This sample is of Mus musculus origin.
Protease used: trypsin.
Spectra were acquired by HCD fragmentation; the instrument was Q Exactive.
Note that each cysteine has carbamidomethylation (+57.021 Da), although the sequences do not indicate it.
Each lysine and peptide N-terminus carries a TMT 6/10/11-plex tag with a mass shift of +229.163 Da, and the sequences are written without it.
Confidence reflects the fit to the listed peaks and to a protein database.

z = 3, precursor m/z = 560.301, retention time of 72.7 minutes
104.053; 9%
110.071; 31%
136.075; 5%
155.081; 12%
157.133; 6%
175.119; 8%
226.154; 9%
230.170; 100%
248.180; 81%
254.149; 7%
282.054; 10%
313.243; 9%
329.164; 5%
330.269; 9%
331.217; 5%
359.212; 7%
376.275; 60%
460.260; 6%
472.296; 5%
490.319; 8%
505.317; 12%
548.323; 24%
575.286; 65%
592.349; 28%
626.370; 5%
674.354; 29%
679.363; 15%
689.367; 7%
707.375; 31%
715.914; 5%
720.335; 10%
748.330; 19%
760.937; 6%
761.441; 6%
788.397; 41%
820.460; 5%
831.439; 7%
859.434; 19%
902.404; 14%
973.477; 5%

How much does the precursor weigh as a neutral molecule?
Multiplying (m/z − 1.00728) by 3 gives a neutral mass of 1677.881 Da.

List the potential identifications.
TEDVNALDSEK
Chance of being right: 0.99
Alternatives: -

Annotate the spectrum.
mz,ion
376.275,y1
505.317,y2
592.349,y3
707.375,y4
820.460,y5
331.217,b1
460.260,b2
575.286,b3
674.354,b4
788.397,b5
859.434,b6
689.367,y4-H2O
831.439,a6
230.170,intact tag